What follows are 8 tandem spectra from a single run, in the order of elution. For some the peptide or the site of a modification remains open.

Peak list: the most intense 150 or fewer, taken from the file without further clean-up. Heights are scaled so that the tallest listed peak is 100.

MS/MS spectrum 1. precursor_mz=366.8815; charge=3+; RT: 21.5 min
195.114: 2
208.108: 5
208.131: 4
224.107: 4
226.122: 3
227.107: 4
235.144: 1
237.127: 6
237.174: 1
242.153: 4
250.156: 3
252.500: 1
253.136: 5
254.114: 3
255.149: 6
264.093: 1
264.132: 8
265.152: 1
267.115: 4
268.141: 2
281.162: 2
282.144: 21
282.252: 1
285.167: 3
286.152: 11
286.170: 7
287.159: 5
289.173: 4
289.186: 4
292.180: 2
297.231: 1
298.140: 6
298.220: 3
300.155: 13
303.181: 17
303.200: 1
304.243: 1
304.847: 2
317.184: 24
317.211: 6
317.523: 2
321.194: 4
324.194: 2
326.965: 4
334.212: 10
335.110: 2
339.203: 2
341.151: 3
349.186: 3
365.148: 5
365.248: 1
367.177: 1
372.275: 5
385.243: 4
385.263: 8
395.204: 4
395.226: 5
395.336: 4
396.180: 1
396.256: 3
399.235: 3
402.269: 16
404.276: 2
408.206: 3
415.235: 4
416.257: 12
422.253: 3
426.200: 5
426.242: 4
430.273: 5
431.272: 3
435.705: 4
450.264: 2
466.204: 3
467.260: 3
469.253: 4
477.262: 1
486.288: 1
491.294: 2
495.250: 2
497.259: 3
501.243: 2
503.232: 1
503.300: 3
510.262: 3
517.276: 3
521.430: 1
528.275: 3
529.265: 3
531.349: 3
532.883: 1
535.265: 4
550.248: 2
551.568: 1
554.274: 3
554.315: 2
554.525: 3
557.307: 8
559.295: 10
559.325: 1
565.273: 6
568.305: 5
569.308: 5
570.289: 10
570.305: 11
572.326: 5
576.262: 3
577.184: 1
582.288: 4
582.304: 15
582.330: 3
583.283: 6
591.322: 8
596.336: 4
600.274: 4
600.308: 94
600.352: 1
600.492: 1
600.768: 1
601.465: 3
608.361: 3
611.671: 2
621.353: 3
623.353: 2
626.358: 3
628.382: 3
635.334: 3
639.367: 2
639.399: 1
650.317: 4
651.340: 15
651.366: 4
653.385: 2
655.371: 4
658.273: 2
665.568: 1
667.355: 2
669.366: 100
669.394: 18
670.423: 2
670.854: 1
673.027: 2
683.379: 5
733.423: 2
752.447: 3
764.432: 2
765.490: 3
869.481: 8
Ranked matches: {"KTSIPS[Dehydrated]SLQR": "80%", "KTSIPSS[Dehydrated]LQR": "10%"}
The peaks do not settle the modification site.
Neutral mass: 1097.623 Da
Annotation, assuming the first:
- 254.114: internal PS[Dehydrated]S
- 285.167: y2-H2O+
- 286.152: y2-NH3+
- 289.186: a3+
- 300.155: b3-NH3+
- 303.181: y2+
- 317.184: b3+
- 399.235: y3-NH3+
- 416.257: y3+
- 426.242: y8-H2O++
- 430.273: b4+
- 431.272: b4+ isotope
- 477.262: y9-NH3++
- 503.300: y4+
- 554.315: y5-H2O+
- 572.326: y5+
- 596.336: b6+
- 651.366: y6-H2O+
- 669.366: y6+
- 683.379: b7+
- 869.481: y8+

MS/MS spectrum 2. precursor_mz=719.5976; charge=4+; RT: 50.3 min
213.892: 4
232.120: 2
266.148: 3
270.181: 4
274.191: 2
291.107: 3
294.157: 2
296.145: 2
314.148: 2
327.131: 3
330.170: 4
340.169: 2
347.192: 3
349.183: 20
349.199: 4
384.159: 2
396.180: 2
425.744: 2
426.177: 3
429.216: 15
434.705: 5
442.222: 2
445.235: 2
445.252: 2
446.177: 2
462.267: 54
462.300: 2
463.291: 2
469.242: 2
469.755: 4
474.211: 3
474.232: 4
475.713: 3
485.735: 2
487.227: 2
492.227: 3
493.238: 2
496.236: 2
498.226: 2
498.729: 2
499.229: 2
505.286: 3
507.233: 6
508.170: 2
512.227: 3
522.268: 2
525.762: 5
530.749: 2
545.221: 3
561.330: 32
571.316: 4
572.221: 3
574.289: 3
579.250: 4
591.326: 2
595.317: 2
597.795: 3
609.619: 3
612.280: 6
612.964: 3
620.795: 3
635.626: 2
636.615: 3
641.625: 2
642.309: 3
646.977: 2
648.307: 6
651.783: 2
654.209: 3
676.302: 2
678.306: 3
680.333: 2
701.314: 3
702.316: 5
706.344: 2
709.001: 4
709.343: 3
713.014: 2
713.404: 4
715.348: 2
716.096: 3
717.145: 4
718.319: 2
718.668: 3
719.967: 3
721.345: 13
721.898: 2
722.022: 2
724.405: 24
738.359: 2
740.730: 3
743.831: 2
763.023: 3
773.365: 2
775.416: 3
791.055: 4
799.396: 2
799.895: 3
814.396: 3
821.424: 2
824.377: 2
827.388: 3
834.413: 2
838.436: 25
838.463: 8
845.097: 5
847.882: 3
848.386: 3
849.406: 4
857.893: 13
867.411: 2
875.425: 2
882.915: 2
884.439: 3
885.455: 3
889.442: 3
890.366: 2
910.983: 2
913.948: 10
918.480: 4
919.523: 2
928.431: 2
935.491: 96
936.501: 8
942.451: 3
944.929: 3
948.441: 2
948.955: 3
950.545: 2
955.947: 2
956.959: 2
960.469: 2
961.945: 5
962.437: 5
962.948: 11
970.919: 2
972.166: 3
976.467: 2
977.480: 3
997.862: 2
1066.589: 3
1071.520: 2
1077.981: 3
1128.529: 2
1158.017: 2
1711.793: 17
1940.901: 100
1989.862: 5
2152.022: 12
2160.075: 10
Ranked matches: {"[Formyl]-HKTDLNFENLKGGDDLDPNYVLSSR": "35%"}
Neutral mass: 2874.361 Da
Annotation:
- 294.157: b2+
- 327.131: internal DPN
- 349.183: y3+
- 445.235: y4-NH3+
- 462.267: y4+
- 474.232: internal PNYV
- 492.227: b4-H2O+
- 498.226: b8-H2O++
- 498.729: b8-H2O++ isotope
- 499.229: b8-H2O++ 2nd isotope
- 507.233: b8++
- 525.762: y9++
- 561.330: y5+
- 612.280: b10-NH3++
- 620.795: b10++
- 715.348: parent-NH3++++
- 724.405: y6+
- 799.396: b14++
- 799.895: b14++ isotope
- 821.424: y7-NH3+
- 838.436: y7+
- 847.882: b15-H2O++
- 848.386: b15-H2O++ isotope
- 867.411: b7-NH3+
- 884.439: b7+
- 918.480: y8-NH3+
- 935.491: y8+
- 936.501: y8+ isotope
- 961.945: b17-H2O++
- 1158.017: b20++
- 1940.901: b17+
- 2152.022: b19+

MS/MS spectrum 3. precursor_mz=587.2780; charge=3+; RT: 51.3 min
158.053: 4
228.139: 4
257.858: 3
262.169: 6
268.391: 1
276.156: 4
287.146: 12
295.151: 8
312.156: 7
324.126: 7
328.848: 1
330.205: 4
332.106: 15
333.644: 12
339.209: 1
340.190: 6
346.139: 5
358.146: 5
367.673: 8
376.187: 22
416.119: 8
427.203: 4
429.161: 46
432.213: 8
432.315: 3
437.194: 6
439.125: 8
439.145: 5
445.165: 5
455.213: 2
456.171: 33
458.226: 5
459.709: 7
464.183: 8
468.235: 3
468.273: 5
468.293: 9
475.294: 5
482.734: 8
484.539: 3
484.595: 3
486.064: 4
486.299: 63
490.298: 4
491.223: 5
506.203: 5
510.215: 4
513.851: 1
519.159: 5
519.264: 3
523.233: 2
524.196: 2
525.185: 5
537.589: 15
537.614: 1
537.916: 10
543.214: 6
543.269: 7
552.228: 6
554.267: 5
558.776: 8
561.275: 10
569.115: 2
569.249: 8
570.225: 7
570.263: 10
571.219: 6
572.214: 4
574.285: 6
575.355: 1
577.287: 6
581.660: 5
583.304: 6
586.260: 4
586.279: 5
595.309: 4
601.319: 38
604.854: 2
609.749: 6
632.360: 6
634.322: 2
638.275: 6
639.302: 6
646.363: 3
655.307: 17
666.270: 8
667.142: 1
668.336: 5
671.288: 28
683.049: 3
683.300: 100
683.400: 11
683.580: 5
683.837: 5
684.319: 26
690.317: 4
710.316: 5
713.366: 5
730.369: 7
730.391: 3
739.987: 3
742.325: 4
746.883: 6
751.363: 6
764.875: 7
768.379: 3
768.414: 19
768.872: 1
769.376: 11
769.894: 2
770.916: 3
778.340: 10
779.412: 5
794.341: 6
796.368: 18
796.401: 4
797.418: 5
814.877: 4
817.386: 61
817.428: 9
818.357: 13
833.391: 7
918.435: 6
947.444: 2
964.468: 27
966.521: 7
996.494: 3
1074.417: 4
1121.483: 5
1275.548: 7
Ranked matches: none found
Neutral mass: 1758.812 Da

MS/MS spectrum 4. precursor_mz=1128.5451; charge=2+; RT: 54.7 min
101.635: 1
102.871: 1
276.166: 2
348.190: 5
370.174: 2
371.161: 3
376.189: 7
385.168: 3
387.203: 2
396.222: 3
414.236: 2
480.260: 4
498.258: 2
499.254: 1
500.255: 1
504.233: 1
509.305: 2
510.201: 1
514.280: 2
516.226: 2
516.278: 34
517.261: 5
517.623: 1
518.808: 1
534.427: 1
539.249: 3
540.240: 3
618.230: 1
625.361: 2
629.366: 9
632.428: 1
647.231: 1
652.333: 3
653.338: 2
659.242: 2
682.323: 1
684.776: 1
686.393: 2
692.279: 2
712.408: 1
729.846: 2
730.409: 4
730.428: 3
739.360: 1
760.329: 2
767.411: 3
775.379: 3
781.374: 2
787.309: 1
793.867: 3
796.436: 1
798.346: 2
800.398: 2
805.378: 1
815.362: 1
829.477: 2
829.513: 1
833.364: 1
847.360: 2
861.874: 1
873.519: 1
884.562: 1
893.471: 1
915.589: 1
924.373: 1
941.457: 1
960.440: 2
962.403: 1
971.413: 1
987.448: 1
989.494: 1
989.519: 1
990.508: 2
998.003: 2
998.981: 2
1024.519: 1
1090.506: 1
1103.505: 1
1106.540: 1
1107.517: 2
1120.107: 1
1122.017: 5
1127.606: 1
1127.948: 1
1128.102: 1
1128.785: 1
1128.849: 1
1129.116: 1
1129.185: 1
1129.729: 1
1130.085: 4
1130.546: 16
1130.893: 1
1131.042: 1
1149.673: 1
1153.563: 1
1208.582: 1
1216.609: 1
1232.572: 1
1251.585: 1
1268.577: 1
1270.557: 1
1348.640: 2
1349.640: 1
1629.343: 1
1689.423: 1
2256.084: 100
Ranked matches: {"[Formyl]-SFLYIEKDQDC[Carbamidomethyl]VTLPANSK": "85%"}
Calculated mass: 2255.0780 Da
Neutral mass: 2255.076 Da
Annotation:
- 348.190: y3+
- 370.174: internal PANS
- 376.189: b3+
- 396.222: internal LPAN
- 498.258: y5-H2O+
- 499.254: y5-NH3+
- 516.278: y5+
- 539.249: b4+
- 629.366: y6+
- 652.333: b5+
- 653.338: b5+ isotope
- 712.408: y7-H2O+
- 729.846: y13-NH3++
- 730.409: y7+
- 781.374: b6+
- 793.867: y14-H2O++
- 805.378: b13-H2O++
- 829.477: y8+
- 989.519: y9+
- 1024.519: b8+
- 1232.572: y11+
- 2256.084: parent+

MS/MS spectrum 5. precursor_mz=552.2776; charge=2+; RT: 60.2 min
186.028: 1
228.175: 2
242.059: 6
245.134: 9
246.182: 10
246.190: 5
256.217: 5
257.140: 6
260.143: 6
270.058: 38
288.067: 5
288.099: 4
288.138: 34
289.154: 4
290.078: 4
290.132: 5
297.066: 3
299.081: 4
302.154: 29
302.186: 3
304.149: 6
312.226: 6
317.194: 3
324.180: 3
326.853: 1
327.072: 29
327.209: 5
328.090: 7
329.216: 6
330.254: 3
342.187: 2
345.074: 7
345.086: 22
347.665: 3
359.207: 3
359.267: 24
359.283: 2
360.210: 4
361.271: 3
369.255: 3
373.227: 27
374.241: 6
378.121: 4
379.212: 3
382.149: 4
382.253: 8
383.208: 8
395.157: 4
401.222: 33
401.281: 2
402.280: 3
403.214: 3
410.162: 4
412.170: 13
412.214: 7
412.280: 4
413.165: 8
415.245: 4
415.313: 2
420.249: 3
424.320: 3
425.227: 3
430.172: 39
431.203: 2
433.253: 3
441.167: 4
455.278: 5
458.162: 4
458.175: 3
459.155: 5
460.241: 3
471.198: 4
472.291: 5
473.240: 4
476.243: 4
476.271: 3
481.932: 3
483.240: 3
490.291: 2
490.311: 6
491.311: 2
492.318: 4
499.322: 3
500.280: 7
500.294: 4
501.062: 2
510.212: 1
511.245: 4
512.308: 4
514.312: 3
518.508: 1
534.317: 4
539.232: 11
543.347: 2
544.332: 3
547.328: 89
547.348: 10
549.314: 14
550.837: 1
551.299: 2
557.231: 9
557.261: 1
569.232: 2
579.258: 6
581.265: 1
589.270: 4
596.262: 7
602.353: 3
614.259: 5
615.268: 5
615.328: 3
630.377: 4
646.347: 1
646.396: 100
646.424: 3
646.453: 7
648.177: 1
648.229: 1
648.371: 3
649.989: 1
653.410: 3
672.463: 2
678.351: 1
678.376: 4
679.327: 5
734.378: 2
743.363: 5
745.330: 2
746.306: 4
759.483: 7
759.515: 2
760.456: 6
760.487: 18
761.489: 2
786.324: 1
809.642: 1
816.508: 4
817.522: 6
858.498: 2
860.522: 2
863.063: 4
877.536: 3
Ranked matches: {"C[Pyro-carbamidomethyl]GSGIVGMIVK": "70%"}
Neutral mass: 1102.541 Da
Annotation:
- 246.182: y2+
- 270.058: b3-H2O+
- 288.067: b3+
- 288.138: internal VGM
- 302.154: internal GMI
- 327.072: b4-H2O+
- 345.086: b4+
- 359.267: y3+
- 401.222: internal IVGM
- 458.175: b5+
- 490.311: y4+
- 491.311: y4+ isotope
- 539.232: b6-H2O+
- 547.328: y5+
- 557.231: b6+
- 596.262: b7-H2O+
- 614.259: b7+
- 646.396: y6+
- 759.483: y7+
- 816.508: y8+

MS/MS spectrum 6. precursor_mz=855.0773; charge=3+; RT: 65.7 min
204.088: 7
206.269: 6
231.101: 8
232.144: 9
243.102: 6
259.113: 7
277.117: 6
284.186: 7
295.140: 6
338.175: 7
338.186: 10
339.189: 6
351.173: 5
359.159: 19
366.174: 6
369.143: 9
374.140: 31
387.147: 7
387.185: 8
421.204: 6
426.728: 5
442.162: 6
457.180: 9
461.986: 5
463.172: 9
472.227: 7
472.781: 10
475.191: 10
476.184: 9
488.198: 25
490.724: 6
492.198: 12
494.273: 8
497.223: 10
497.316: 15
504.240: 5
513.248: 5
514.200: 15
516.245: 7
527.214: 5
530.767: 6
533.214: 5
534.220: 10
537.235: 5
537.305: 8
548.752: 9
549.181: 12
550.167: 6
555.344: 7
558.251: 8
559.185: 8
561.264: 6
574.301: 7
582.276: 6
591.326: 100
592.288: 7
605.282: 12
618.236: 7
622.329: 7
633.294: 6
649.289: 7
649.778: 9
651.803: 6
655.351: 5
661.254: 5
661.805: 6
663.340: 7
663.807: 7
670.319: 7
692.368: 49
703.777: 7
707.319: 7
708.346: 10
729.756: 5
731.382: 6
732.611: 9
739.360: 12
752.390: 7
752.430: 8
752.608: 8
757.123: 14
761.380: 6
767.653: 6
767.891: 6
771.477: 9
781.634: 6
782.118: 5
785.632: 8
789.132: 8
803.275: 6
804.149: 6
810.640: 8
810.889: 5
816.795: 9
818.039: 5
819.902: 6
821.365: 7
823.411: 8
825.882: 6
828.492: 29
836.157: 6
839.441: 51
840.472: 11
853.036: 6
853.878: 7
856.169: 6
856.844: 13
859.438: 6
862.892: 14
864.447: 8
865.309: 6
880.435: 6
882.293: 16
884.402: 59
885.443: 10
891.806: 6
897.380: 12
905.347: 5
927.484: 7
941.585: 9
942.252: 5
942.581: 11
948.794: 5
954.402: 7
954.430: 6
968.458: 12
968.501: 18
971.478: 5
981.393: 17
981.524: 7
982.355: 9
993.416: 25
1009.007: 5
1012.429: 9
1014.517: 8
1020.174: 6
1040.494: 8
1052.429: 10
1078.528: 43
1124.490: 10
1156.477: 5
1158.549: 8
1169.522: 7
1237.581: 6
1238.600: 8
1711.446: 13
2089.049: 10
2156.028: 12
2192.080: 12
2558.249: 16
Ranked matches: {"[Formyl]-VDMTGEVHNLITEQEFTPGVYR": "90%"}
Calculated mass: 2562.2061 Da
Neutral mass: 2562.210 Da
Annotation:
- 243.102: b2+
- 338.175: y6-NH3++
- 338.186: y2+
- 359.159: internal TEQ
- 374.140: b3+
- 457.180: b4-H2O+
- 475.191: b4+
- 488.198: internal TEQE
- 494.273: y4+
- 514.200: b5-H2O+
- 534.220: internal EQEF
- 574.301: y5-NH3+
- 591.326: y5+
- 661.254: b6+
- 692.368: y6+
- 767.891: y13-H2O++
- 839.441: y7+
- 862.892: b15++
- 897.380: b8+
- 968.501: y8+
- 993.416: b9-H2O+
- 1078.528: y9-H2O+
- 1124.490: b10+
- 1237.581: b11+
- 2089.049: y18+

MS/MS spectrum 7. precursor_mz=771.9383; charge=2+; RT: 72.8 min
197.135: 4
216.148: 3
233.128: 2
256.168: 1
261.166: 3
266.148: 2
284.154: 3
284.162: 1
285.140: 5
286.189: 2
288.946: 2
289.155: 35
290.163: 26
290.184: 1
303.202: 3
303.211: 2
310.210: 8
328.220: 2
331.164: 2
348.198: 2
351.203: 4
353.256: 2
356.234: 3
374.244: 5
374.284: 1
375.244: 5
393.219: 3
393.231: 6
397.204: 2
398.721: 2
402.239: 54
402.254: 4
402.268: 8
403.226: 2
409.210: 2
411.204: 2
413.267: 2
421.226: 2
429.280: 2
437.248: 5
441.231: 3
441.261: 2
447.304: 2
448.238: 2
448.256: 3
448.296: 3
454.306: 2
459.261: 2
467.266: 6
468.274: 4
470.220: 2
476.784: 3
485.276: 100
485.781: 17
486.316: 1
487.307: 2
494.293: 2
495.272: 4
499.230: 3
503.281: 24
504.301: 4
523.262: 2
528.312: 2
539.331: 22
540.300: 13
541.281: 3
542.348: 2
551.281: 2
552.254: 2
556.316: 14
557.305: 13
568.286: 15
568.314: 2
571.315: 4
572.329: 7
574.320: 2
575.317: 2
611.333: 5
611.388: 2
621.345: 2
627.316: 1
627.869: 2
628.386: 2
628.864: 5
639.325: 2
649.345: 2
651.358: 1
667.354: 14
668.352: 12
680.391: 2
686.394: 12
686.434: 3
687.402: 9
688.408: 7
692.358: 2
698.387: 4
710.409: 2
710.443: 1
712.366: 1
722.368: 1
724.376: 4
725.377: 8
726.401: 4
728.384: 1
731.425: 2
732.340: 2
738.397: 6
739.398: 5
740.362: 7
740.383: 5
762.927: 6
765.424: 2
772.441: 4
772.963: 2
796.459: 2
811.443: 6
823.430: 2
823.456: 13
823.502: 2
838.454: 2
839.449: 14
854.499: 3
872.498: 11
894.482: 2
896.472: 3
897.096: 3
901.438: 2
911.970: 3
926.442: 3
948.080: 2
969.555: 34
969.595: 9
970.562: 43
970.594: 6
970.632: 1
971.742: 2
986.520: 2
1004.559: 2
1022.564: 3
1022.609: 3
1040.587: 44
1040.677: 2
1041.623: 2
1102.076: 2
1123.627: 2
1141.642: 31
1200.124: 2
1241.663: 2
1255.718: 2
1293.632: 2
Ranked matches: {"[Formyl]-FLITAPSVFHVGVK": "90%"}
Calculated mass: 1541.8606 Da
Neutral mass: 1541.862 Da
Annotation:
- 266.148: internal PSV-H2O
- 284.162: internal PSV
- 289.155: b2+
- 303.202: y3+
- 310.210: internal LIT-H2O
- 328.220: internal LIT
- 374.244: a3+
- 393.231: y7++
- 402.239: b3+
- 402.268: y4+
- 485.276: y9++
- 485.781: y9++ isotope
- 503.281: b4+
- 539.331: y5+
- 556.316: b5-H2O+
- 568.286: internal PSVFH
- 571.315: b10++
- 574.320: b5+
- 627.869: y12++
- 649.345: b12++
- 667.354: internal PSVFHV
- 668.352: internal PSVFHV isotope
- 686.394: y6+
- 687.402: y6+ isotope
- 688.408: y6+ 2nd isotope
- 740.383: b7-H2O+
- 762.927: parent-H2O++
- 839.449: b8-H2O+
- 854.499: y8-H2O+
- 872.498: y8+
- 969.555: y9+
- 986.520: b9-H2O+
- 1004.559: b9+
- 1022.564: y10-H2O+
- 1040.587: y10+
- 1123.627: y11-H2O+
- 1141.642: y11+

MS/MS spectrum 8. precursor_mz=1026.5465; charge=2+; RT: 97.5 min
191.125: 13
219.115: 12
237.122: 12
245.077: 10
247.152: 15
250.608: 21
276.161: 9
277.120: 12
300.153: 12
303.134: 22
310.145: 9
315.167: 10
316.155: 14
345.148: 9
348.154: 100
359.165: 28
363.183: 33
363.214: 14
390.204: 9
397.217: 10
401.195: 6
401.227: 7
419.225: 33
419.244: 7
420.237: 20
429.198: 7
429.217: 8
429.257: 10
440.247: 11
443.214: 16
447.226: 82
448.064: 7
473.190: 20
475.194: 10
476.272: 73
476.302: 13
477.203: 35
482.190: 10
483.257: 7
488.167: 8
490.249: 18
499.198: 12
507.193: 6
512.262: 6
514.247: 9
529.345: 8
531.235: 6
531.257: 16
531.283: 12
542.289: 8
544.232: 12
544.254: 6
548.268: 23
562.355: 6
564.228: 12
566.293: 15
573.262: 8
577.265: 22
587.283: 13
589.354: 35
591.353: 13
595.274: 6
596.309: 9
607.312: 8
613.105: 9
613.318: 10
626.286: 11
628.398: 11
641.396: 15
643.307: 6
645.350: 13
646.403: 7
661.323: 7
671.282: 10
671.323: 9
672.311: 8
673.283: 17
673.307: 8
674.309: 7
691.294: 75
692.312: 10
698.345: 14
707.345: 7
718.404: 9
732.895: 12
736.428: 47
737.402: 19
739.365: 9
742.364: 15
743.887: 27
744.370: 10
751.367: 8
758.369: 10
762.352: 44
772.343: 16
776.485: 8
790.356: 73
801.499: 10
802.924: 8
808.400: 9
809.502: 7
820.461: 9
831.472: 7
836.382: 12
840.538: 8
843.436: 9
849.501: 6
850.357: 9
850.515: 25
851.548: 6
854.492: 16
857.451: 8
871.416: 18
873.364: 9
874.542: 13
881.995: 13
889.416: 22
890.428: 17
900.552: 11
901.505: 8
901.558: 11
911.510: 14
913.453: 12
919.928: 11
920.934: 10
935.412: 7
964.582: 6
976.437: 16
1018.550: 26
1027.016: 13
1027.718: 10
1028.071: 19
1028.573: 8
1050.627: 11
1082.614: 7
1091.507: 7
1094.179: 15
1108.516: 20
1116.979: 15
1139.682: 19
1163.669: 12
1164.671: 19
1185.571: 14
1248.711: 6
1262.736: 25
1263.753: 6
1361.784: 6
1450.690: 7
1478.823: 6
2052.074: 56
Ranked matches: unknown
Neutral mass: 2051.078 Da

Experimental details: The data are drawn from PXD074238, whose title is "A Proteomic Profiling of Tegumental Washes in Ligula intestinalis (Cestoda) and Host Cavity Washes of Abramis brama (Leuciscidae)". The study characterises the host–parasite interface between Ligula intestinalis plerocercoids and their fish host, the common bream. Proteomes of tegumental washes from the parasite surface and of body cavity washes from infected and uninfected bream were compared, with each sample run in duplicate. Experimental condition: extract: PBS wash with protease inhibitors. Protein digestion was performed with trypsin. The experiment used timsTOF Pro as its mass spectrometer.